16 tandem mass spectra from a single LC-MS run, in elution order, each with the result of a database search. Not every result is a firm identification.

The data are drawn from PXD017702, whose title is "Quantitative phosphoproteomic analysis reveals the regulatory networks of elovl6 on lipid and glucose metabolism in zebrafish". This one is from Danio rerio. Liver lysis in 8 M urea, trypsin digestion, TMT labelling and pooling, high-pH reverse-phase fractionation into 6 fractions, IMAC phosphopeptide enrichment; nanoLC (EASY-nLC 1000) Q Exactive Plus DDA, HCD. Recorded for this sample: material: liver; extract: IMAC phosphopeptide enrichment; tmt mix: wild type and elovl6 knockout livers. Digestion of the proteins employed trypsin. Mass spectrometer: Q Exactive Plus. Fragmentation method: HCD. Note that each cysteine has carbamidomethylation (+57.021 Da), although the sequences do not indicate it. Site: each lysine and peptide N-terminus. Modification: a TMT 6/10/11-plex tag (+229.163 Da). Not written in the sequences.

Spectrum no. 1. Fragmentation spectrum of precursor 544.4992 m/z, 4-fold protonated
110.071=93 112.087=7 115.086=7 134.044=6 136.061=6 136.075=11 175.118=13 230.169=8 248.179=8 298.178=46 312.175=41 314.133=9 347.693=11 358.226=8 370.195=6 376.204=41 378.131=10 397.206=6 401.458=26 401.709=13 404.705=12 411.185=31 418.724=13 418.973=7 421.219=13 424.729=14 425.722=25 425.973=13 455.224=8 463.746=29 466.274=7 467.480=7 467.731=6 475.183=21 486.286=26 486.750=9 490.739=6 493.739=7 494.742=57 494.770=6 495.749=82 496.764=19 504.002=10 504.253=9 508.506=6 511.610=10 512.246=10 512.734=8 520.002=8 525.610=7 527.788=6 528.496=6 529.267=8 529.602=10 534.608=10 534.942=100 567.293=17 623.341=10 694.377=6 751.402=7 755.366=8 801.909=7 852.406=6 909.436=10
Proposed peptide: QQHAGPPHSHRGT[Phospho]PPM[Oxidation]D (prob. 65%); alternatively QQHAGPPHS[Phospho]HRGTPPM[Oxidation]D (prob. 35%)
Localization is not certain.
Protein: Proline-rich coiled-coil 2A (prrc2a, A0A2R8PXX5)
Taxon: Danio rerio
Precursor neutral mass: 2173.968 Da
Labelled peaks (top candidate): {"immonium H": 110.07, "immonium R-NH3": 112.09, "y1": 134.04, "whole tag": 230.17, "b3++": 312.18, "y3-CH4SO": 314.13, "b4++": 347.69, "b1": 358.23, "b5++": 376.20, "y3": 378.13, "y4-CH4SO": 411.19, "b6++": 424.73, "y4": 475.18, "b2": 486.29, "prec-H3PO4++++": 520.00, "prec-CH4SO++++": 528.50, "b3": 623.34, "b4": 694.38, "b5": 751.40, "b13-H3PO4++": 801.91}

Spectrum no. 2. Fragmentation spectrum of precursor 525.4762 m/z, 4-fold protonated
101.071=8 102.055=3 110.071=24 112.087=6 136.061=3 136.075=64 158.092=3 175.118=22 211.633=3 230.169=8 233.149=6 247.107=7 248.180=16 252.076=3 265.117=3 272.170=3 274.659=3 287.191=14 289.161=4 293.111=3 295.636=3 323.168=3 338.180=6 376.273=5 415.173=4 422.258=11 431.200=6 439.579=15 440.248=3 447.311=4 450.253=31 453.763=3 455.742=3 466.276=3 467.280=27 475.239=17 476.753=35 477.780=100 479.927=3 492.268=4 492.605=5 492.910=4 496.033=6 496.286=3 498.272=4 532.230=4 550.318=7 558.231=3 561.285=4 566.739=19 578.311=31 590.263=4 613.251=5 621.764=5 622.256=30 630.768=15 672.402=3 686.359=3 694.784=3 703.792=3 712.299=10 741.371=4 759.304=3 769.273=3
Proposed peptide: GYQYQS[Phospho]SDRDDHYR (prob. 90%); alternatively GYQYQSS[Phospho]DRDDHYR (prob. 10%)
Localization is not certain.
Calculated mass: 2097.8745 Da
Share of listed intensity explained: 48%
Protein: Protein transport protein Sec16B isoform X1 (sec16b, A0A8N7TCU0)
Taxon: Danio rerio
Precursor neutral mass: 2097.876 Da
Labelled peaks (top candidate): {"immonium Q": 101.07, "immonium H": 110.07, "immonium R-NH3": 112.09, "immonium Y": 136.08, "y1-NH3": 158.09, "y1": 175.12, "whole tag": 230.17, "b1": 287.19, "y4++": 295.64, "y2": 338.18, "a2": 422.26, "y6++": 431.20, "b2": 450.25, "y3": 475.24, "y8++": 532.23, "a3": 550.32, "b3-NH3": 561.29, "y9-H3PO4++": 566.74, "b3": 578.31, "y4": 590.26, "y10-H3PO4++": 630.77, "y11-H3PO4++": 712.30, "b4": 741.37}

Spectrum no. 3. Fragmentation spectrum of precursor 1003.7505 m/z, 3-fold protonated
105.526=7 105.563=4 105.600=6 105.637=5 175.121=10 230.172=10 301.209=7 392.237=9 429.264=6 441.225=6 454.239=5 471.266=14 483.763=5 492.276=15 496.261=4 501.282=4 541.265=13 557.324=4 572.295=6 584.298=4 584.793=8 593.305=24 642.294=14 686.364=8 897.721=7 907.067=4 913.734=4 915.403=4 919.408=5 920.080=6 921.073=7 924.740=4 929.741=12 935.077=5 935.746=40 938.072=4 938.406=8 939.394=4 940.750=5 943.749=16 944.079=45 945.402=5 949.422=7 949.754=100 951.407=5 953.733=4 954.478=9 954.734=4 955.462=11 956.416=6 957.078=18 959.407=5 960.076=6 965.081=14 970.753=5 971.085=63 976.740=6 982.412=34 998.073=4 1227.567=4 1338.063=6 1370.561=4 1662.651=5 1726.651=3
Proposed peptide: AQQEMEEAECCESDAERRS[Phospho]LNR isolated at M+2 (prob. 90%)
Calculated mass: 3006.2470 Da
Share of listed intensity explained: 23%
Protein: Bile salt export pump (abcb11b, A0A8M1RNN7)
Taxon: Danio rerio
Precursor neutral mass: 3008.230 Da (M+2 peak)
Labelled peaks: {"y1": 175.12, "b1": 301.21, "y6-H3PO4++": 392.24, "b2": 429.26, "y6++": 441.23, "y4-H3PO4": 471.27, "y8-H3PO4++": 492.28, "y8++": 541.27, "b3": 557.32, "y10-H3PO4++": 593.31, "y10++": 642.29, "b4": 686.36, "y16-H3PO4++": 982.41}

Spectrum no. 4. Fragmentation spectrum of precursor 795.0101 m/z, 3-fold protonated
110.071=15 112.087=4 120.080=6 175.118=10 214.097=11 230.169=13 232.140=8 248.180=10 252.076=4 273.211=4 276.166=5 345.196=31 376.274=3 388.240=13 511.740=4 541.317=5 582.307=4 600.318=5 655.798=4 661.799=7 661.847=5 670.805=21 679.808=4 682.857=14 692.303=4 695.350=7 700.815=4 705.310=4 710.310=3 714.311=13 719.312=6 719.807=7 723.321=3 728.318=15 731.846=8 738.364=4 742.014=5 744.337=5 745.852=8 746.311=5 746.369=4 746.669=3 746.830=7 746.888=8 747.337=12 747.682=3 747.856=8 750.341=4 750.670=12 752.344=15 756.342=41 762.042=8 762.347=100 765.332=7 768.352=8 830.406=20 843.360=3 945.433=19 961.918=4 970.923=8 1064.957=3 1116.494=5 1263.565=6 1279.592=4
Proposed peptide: DPVSSDN[Deamidated]GNFHES[Phospho]SPDRGR (prob. 90%)
Calculated mass: 2382.0077 Da
Share of listed intensity explained: 53%
Protein: Protein SCAF11 isoform X1 (scaf11, A0AC58J8U3)
Taxon: Danio rerio
Precursor neutral mass: 2382.008 Da
Labelled peaks: {"immonium H": 110.07, "immonium R-NH3": 112.09, "immonium F": 120.08, "y1": 175.12, "whole tag": 230.17, "y2": 232.14, "b1": 345.20, "y3": 388.24, "y9-H3PO4++": 511.74, "b3": 541.32, "y5-H2O": 582.31, "y5": 600.32, "y12-H3PO4++": 670.81, "b11-NH3++": 692.30, "b11++": 700.82, "y13-H3PO4++": 728.32, "prec-H3PO4+++": 762.35, "b12++": 765.33, "b6": 830.41, "b14-H3PO4++": 843.36, "b7": 945.43, "y18-H3PO4++": 970.92, "b9": 1116.49, "b10": 1263.57}

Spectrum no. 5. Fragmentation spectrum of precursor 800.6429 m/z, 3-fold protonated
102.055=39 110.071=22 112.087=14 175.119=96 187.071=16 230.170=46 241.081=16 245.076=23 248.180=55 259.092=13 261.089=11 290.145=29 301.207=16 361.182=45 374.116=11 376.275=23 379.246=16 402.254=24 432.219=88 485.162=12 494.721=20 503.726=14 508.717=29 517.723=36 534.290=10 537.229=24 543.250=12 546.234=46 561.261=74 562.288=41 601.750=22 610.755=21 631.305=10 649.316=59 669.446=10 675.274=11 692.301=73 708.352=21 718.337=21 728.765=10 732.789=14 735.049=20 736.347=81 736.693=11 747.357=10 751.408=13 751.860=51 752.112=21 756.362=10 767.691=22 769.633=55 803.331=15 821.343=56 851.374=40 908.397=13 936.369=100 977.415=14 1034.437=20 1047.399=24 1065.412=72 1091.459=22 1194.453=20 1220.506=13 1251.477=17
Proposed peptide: ATCSSN[Deamidated]GS[Phospho]GGEEDEM[Oxidation]EAADR isolated at M+1 (prob. 90%)
Calculated mass: 2397.8777 Da
Share of listed intensity explained: 45%
Protein: Histone acetyltransferase (kat8, A0A8M1PHR3)
Taxon: Danio rerio
Precursor neutral mass: 2398.907 Da (M+1 peak)
Labelled peaks: {"immonium E": 102.06, "immonium R-NH3": 112.09, "y1": 175.12, "whole tag": 230.17, "y2": 290.15, "b1": 301.21, "y3": 361.18, "int(EED)": 374.12, "b2": 402.25, "y4": 432.22, "a3": 534.29, "y5-H2O": 543.25, "y5": 561.26, "b3": 562.29, "b4-H2O": 631.31, "b4": 649.32, "a5": 708.35, "b5-H2O": 718.34, "b5": 736.35, "b6": 851.37, "b7": 908.40, "b8-H3PO4": 977.42, "b9-H3PO4": 1034.44, "b10-H3PO4": 1091.46, "b11-H3PO4": 1220.51}

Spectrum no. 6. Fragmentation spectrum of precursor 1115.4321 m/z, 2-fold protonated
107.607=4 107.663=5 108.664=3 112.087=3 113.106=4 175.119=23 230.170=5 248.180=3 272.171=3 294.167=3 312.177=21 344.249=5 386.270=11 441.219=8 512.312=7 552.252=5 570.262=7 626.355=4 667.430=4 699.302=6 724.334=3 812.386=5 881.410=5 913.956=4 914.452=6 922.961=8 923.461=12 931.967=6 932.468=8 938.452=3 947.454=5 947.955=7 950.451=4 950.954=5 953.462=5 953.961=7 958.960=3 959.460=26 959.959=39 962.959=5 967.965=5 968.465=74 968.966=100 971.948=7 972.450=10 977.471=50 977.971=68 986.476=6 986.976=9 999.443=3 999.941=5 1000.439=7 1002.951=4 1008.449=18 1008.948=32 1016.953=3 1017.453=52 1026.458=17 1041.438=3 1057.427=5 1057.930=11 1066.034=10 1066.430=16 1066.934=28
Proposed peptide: RGS[Phospho]NSS[Phospho]LCS[Phospho]IEEEHR (prob. 45%); alternatively RGS[Phospho]NS[Phospho]SLCS[Phospho]IEEEHR (prob. 40%)
Localization is not certain.
Protein: Ral GTPase-activating protein catalytic subunit alpha 2 (ralgapa2, A0A2R8QI48)
Taxon: Danio rerio
Precursor neutral mass: 2228.850 Da
Labelled peaks (top candidate): {"immonium R-NH3": 112.09, "y1": 175.12, "whole tag": 230.17, "y2-H2O": 294.17, "y2": 312.18, "b1": 386.27, "y3": 441.22, "b3-H3PO4": 512.31, "y4-H2O": 552.25, "y4": 570.26, "b4-H3PO4": 626.36, "y5": 699.30, "b4": 724.33, "y6": 812.39, "y7-H3PO4": 881.41, "y8-H3PO4": 1041.44}

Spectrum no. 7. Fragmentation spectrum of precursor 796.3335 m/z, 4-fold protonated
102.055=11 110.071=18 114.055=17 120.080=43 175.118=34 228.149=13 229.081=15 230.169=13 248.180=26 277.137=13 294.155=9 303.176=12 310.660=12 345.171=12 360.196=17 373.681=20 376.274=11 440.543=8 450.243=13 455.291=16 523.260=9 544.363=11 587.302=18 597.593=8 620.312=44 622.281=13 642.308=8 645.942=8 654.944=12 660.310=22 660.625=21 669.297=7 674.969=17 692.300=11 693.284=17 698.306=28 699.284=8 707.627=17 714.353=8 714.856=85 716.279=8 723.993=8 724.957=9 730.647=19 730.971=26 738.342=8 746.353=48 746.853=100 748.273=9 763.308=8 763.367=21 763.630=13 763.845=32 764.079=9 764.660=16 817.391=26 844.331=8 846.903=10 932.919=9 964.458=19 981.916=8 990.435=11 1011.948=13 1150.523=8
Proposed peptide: RS[Phospho]PSYGRHS[Phospho]PYEQGEFAGS[Phospho]PYGQR (prob. 75%); alternatively RS[Phospho]PS[Phospho]YGRHSPYEQGEFAGS[Phospho]PYGQR (prob. 15%)
Localization is not certain.
Protein: Cyclin-dependent kinase 13 (cdk13, E7F092)
Taxon: Danio rerio
Precursor neutral mass: 3181.305 Da
Labelled peaks (top candidate): {"immonium E": 102.06, "immonium H": 110.07, "immonium F": 120.08, "y1": 175.12, "b2-H3PO4++": 228.15, "whole tag": 230.17, "b2++": 277.14, "y2": 303.18, "y5++": 310.66, "y6-H3PO4++": 345.17, "y3": 360.20, "y7-H3PO4++": 373.68, "b2-H3PO4": 455.29, "y4": 523.26, "y5": 620.31, "b9-H3PO4++": 660.31, "b15+++": 707.63, "y7-H3PO4": 746.35, "y8-H3PO4": 817.39, "y7": 844.33, "y9-H3PO4": 964.46, "b15-H3PO4++": 1011.95, "y11-H3PO4": 1150.52}

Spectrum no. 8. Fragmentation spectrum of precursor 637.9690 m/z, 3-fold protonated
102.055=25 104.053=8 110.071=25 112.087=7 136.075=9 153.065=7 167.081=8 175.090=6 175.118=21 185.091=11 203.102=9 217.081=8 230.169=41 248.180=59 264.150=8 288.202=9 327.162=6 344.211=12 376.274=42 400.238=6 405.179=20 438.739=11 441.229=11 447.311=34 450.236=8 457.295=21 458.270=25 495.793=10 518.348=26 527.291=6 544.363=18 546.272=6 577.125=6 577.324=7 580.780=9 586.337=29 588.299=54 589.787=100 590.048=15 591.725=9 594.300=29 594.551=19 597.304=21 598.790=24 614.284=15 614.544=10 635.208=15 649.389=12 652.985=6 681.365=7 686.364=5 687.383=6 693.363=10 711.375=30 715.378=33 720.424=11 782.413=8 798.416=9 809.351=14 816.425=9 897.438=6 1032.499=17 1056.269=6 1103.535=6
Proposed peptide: NLEETTDAPSS[Phospho]PVSR (prob. 95%)
Calculated mass: 1910.8826 Da
Share of listed intensity explained: 33%
Protein: Deoxynucleotidyltransferase terminal-interacting protein 2 (dnttip2, A0A8N7UZA2)
Taxon: Danio rerio
Precursor neutral mass: 1910.885 Da
Labelled peaks: {"immonium E": 102.06, "immonium R-NH3": 112.09, "y1": 175.12, "whole tag": 230.17, "y5-H3PO4++": 264.15, "b1": 344.21, "y7++": 405.18, "b2": 457.30, "y4": 458.27, "y5-H3PO4": 527.29, "b3": 586.34, "a4": 687.38, "y7-H3PO4": 711.38, "b4": 715.38, "y8-H3PO4": 782.41, "b5-H2O": 798.42, "y7": 809.35, "b5": 816.43, "y9-H3PO4": 897.44, "b7": 1032.50, "b8": 1103.54}

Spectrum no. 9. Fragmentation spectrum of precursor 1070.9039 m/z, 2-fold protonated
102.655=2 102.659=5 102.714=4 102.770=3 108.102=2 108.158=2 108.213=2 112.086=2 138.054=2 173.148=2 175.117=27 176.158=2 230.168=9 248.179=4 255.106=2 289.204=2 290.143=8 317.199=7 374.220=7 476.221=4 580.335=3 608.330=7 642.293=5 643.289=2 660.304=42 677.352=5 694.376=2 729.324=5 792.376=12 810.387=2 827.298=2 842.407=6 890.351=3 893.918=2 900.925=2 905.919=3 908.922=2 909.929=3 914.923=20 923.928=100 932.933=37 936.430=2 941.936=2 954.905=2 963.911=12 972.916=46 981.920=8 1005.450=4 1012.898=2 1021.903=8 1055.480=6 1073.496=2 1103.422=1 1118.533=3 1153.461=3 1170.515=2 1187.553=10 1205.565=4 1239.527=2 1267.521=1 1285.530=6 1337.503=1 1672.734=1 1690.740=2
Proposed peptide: SGPHS[Phospho]DSGS[Phospho]LS[Phospho]PSWDR (prob. 90%); alternatively SGPHS[Phospho]DS[Phospho]GSLS[Phospho]PSWDR (prob. 10%)
Localization is not certain.
Calculated mass: 2139.7904 Da
Share of listed intensity explained: 34%
Protein: CTAGE family member 5 precursor (mia2, A0AB13AB75)
Taxon: Danio rerio
Precursor neutral mass: 2139.793 Da
Labelled peaks (top candidate): {"immonium R-NH3": 112.09, "y1": 175.12, "whole tag": 230.17, "a1": 289.20, "y2": 290.14, "b1": 317.20, "b2": 374.22, "y3": 476.22, "a4": 580.34, "b4": 608.33, "y5-H2O": 642.29, "y5": 660.30, "b5-H3PO4": 677.35, "y6-H3PO4": 729.32, "b6-H3PO4": 792.38, "y6": 827.30, "y7-H3PO4": 842.41, "b6": 890.35, "b8-H3PO4": 936.43, "prec-H3PO4++": 1021.90, "b9-H3PO4": 1103.42, "y10-H3PO4": 1153.46}

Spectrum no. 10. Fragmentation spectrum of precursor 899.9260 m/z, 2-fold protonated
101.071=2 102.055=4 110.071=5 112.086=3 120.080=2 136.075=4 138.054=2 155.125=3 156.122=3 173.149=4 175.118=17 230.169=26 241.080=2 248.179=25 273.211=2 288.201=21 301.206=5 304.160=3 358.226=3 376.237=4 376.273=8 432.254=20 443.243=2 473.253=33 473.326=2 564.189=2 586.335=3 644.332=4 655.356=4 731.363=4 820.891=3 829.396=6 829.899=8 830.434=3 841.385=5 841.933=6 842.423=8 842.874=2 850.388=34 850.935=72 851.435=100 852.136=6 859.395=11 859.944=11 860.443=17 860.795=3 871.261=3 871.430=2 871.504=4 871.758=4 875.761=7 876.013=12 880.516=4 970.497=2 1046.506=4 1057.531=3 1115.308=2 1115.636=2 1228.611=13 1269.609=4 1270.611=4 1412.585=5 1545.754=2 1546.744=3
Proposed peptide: AGDLS[Phospho]SEVSPDASVR (prob. 95%)
Calculated mass: 1797.8349 Da
Share of listed intensity explained: 56%
Precursor neutral mass: 1797.837 Da
Labelled peaks: {"immonium E": 102.06, "immonium R-NH3": 112.09, "y1": 175.12, "whole tag": 230.17, "a1": 273.21, "b1": 301.21, "b2": 358.23, "y4": 432.25, "b3": 473.25, "b4": 586.34, "y6": 644.33, "b5-H3PO4": 655.36, "y7": 731.36, "y8": 830.43, "prec-H3PO4++": 850.94, "prec-H3PO4++ iso1": 851.44, "b7-H3PO4": 871.43, "b8-H3PO4": 970.50, "y10": 1046.51, "b9-H3PO4": 1057.53, "y12-H3PO4": 1228.61, "b11-H3PO4": 1269.61, "b11-H3PO4 iso1": 1270.61}

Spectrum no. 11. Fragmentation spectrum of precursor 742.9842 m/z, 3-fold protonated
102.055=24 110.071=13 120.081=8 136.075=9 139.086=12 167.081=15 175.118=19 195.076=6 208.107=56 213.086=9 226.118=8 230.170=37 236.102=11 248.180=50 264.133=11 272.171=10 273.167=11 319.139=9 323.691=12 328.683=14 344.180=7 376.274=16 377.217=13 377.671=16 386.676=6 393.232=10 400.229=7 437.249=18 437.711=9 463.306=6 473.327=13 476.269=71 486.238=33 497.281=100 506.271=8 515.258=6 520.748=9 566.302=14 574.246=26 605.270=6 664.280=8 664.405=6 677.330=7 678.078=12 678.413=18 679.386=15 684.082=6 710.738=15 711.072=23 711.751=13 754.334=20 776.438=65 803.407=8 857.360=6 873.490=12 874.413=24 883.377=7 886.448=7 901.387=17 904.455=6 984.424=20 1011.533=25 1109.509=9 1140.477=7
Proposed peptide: YT[Phospho]PTETSS[Phospho]PPLS[Phospho]PPQR (prob. 95%)
Calculated mass: 2225.9251 Da
Share of listed intensity explained: 54%
Protein: Serine/arginine repetitive matrix 2 (srrm2, F1QLP6)
Taxon: Danio rerio
Precursor neutral mass: 2225.931 Da
Labelled peaks: {"immonium E": 102.06, "immonium Y": 136.08, "y1": 175.12, "int(PQ)": 226.12, "whole tag": 230.17, "b1": 393.23, "y3": 400.23, "y8-H3PO4++": 437.25, "y7++": 437.71, "b2-H3PO4": 476.27, "y8++": 486.24, "y4": 497.28, "y9-H3PO4++": 520.75, "y5-H3PO4": 566.30, "b2": 574.25, "y5": 664.28, "y6-H3PO4": 679.39, "b4-H2O": 754.33, "y7-H3PO4": 776.44, "b5-H3PO4": 803.41, "y8-H3PO4": 873.49, "y7": 874.41, "b5-H2O": 883.38, "b5": 901.39, "b6-H3PO4": 904.46, "b6-H2O": 984.42}

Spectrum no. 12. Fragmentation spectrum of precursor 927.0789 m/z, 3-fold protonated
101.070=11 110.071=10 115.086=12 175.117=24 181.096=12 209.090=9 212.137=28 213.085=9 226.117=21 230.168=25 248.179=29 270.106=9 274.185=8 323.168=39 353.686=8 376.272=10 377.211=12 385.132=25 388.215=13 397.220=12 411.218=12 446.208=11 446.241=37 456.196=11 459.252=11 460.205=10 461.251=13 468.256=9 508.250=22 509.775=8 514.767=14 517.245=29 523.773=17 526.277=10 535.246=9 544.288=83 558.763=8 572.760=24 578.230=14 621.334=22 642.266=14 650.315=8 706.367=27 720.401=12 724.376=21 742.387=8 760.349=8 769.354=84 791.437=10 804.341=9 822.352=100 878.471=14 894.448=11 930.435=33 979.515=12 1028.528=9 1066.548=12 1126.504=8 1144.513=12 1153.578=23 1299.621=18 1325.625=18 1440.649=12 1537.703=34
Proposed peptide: SGST[Phospho]PT[Phospho]PPQPN[Deamidated]GDSSTSAVIMTTR (prob. 90%)
Calculated mass: 2778.2023 Da
Share of listed intensity explained: 59%
Protein: Eukaryotic translation initiation factor 4 gamma 1-like isoform X1 (eif4g1b, A0AC58HE06)
Taxon: Danio rerio
Precursor neutral mass: 2778.215 Da
Labelled peaks: {"immonium Q": 101.07, "y1": 175.12, "int(PN[Deamidated])": 213.09, "int(PQ)": 226.12, "whole tag": 230.17, "int(PN[Deamidated]G)": 270.11, "int(PPQ)": 323.17, "y3": 377.21, "int(PN[Deamidated]GD)": 385.13, "b3": 461.25, "y4": 508.25, "int(PPQPN[Deamidated])": 535.25, "b4-H3PO4": 544.29, "y5": 621.33, "b4": 642.27, "y6": 720.40, "y15-H2O++": 760.35, "y15++": 769.35, "y7": 791.44, "b6-H3PO4": 822.35, "y8": 878.47, "y18++": 930.44, "y9": 979.52, "y10": 1066.55, "b9-H3PO4": 1144.51, "y11": 1153.58, "y13": 1325.63, "y14": 1440.65, "y15": 1537.70}

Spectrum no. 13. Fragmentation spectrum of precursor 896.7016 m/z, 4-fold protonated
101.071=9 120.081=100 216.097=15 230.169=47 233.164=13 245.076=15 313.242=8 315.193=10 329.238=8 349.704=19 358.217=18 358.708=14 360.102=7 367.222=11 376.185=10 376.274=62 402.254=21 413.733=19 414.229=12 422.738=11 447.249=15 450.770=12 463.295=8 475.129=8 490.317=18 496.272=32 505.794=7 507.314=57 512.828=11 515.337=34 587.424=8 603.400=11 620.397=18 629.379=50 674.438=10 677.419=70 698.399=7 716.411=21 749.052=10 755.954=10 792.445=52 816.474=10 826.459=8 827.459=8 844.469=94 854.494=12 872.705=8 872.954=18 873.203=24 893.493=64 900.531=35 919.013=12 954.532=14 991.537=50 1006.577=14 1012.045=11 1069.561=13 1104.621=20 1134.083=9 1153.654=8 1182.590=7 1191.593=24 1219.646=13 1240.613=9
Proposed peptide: ATINSQFLDEDDAES[Phospho]QKFLTN[Deamidated]GLMK (prob. 90%)
Calculated mass: 3582.7773 Da
Share of listed intensity explained: 74%
Protein: Sodium-coupled neutral amino acid transporter 4 isoform X1 (slc38a4, A0AC58J6E0)
Taxon: Danio rerio
Precursor neutral mass: 3582.777 Da
Labelled peaks: {"immonium Q": 101.07, "immonium F": 120.08, "int(SQ)": 216.10, "whole tag": 230.17, "int(DE)": 245.08, "int(DED)": 360.10, "int(FLD)": 376.19, "y1": 376.27, "b2": 402.25, "y6++": 447.25, "int(DEDD)": 475.13, "y2": 507.31, "b3": 515.34, "y3": 620.40, "b4": 629.38, "y4": 677.42, "b5-H2O": 698.40, "b5": 716.41, "y9++": 755.95, "y5": 792.45, "a6": 816.47, "b6-H2O": 826.46, "b6-H2O iso1": 827.46, "b6": 844.47, "y11-H3PO4++": 854.49, "y6": 893.49, "y12-H3PO4++": 919.01, "y13-H3PO4++": 954.53, "b7": 991.54, "y7": 1006.58, "y14-H3PO4++": 1012.05, "y15-H3PO4++": 1069.56, "b8": 1104.62, "y16-H3PO4++": 1134.08, "y8": 1153.65, "y17-H3PO4++": 1191.59, "b9": 1219.65, "b18-H3PO4++": 1240.61}

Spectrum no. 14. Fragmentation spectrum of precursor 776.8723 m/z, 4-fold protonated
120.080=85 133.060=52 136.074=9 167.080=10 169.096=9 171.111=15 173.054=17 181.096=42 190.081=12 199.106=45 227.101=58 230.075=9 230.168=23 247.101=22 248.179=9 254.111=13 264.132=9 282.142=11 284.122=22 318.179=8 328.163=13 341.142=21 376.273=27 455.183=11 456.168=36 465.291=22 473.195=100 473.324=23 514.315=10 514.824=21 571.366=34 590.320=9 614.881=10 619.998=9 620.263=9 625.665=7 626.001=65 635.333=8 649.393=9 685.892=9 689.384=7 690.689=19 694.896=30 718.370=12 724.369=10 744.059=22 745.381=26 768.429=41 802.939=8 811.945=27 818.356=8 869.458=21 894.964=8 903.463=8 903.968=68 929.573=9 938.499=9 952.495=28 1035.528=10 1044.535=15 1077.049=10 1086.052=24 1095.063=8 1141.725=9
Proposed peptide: NIKDVLSCFSDS[Phospho]PPSTPTFPEGGN (prob. 95%)
Calculated mass: 3103.4615 Da
Share of listed intensity explained: 71%
Protein: acetyl-CoA carboxylase (acaca, A0A8M9PK80)
Taxon: Danio rerio
Precursor neutral mass: 3103.460 Da
Labelled peaks: {"immonium F": 120.08, "y1": 133.06, "int(TP-CO)": 171.11, "y2-NH3": 173.05, "int(TP-H2O)": 181.10, "y2": 190.08, "int(TP)": 199.11, "int(PE)": 227.10, "y3-NH3": 230.08, "whole tag": 230.17, "y3": 247.10, "int(PPS-H2O)": 264.13, "int(PPS)": 282.14, "int(PEG)": 284.12, "int(PEGG)": 341.14, "y5-H2O": 455.18, "y5-NH3": 456.17, "b4++": 465.29, "y5": 473.20, "b5++": 514.82, "b6++": 571.37, "b7++": 614.88, "y6": 620.26, "b8-H2O++": 685.89, "b8++": 694.90, "b9++": 768.43, "b10-H2O++": 802.94, "b10++": 811.95, "y8": 818.36, "b11++": 869.46, "b12-H3PO4++": 903.97, "b4": 929.57, "b13-H3PO4++": 952.50, "b15-H3PO4++": 1044.54, "b16-H3PO4++": 1095.06, "b6": 1141.73}

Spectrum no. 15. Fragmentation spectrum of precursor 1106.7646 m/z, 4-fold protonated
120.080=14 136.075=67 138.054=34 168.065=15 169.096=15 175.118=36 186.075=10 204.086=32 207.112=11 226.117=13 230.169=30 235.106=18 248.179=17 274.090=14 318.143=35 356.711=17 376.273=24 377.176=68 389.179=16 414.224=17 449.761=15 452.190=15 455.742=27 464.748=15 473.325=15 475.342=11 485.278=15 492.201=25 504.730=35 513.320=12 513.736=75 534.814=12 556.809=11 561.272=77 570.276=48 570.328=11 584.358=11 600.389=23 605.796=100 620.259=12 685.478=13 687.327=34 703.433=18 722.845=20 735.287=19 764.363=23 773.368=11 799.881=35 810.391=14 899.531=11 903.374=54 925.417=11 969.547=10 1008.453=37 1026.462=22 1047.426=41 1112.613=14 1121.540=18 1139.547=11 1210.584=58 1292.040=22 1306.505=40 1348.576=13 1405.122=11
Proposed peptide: TIS[Phospho]AQDTLAYATALLNEKDQSGSSNGSDGSPANEN[Deamidated]SDR (prob. 80%); alternatively TIS[Phospho]AQDTLAYATALLNEKDQSGSSNGSDGSPAN[Deamidated]ENSDR (prob. 10%)
Protein: Ubiquitin carboxyl-terminal hydrolase 24 (usp24, F1Q6K1)
Taxon: Danio rerio
Precursor neutral mass: 4423.029 Da
Labelled peaks (top candidate): {"immonium Y": 136.08, "y1": 175.12, "whole tag": 230.17, "y3": 377.18, "y8++": 452.19, "y4": 492.20, "b3-H3PO4": 513.32, "b4-H3PO4": 584.36, "y6": 735.29, "b5": 810.39, "y8": 903.37, "b6": 925.42, "b7-H2O": 1008.45, "b7": 1026.46, "y10": 1047.43, "b9-H3PO4": 1112.61, "b8-H2O": 1121.54, "b8": 1139.55, "b9": 1210.58, "y13": 1306.51}

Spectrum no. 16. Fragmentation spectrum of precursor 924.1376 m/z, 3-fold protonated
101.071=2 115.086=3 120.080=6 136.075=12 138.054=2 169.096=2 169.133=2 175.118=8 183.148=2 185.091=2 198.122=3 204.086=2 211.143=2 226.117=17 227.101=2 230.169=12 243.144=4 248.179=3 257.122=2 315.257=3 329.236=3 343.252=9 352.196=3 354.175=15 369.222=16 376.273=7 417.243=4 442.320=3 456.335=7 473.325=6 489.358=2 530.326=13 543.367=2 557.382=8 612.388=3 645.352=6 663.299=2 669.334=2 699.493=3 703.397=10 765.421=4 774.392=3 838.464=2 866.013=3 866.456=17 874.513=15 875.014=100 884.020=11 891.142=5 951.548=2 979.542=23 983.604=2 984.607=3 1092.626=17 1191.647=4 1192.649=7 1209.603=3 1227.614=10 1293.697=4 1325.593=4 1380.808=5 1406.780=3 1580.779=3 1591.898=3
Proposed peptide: VLTCYLLPQQPS[Phospho]SSLEN[Deamidated]LLER (prob. 90%)
Calculated mass: 2769.3863 Da
Share of listed intensity explained: 37%
Protein: Protein scribble homolog (scrib, Q4H4B6)
Taxon: Danio rerio
Precursor neutral mass: 2769.391 Da
Labelled peaks: {"immonium Q": 101.07, "immonium Y": 136.08, "y1": 175.12, "whole tag": 230.17, "b1": 329.24, "int(PQQ)": 354.18, "y3": 417.24, "b2": 442.32, "y4": 530.33, "b3": 543.37, "y5": 645.35, "y11++": 663.30, "b4": 703.40, "y6": 774.39, "a5": 838.46, "b5": 866.46, "a6": 951.55, "b6": 979.54, "b7": 1092.63, "y11-H3PO4": 1227.61, "y11": 1325.59, "y14-H3PO4": 1580.78}